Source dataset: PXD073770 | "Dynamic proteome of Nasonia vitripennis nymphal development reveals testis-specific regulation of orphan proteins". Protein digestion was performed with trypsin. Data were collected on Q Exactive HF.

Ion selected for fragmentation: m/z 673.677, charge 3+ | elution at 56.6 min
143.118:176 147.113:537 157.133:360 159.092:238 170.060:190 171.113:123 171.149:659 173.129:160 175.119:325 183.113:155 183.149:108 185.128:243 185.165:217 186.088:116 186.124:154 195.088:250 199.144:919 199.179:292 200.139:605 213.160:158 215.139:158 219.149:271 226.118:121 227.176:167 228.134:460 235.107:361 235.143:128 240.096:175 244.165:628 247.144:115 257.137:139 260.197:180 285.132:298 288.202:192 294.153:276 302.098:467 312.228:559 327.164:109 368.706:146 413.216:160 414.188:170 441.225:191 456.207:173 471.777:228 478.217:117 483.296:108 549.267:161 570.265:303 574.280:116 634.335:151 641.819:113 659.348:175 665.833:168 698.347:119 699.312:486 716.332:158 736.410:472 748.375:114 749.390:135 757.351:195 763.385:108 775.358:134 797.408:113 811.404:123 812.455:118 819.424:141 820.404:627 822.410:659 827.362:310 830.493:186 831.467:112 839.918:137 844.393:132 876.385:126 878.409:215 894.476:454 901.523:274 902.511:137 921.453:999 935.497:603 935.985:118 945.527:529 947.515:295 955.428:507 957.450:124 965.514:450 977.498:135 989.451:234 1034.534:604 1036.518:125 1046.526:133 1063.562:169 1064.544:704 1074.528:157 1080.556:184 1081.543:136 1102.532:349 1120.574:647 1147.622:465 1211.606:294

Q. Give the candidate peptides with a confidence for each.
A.
1) GHVFEEQQVAGTPM[Oxidation]FVVK (fairly high, 90%)

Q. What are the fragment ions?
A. 147.11 -> y1 +K | 173.13 -> y3(2+) +VV | 736.41 -> y6 +PM[Oxidation]F | 368.71 -> y6(2+) | 894.48 -> y8 +GT | 965.51 -> y9 +A | 195.09 -> b2 +GH | 294.15 -> b3 +V | 441.23 -> b4 +F | 570.27 -> b5 +E | 699.31 -> b6 +E | 827.36 -> b7 +Q | 414.19 -> b7(2+) | 955.43 -> b8 +Q | 478.22 -> b8(2+) | 878.41 -> b16-H2O(2+)
Further peaks fit a co-eluting peptide: NLGQIYDQIQR (2+, m/z 674.36): 175.12 -> y1 | 228.13 -> b2 | 413.22 -> b4 | 659.35 -> y5 | 822.41 -> y6 | 935.50 -> y7 | 1120.57 -> y9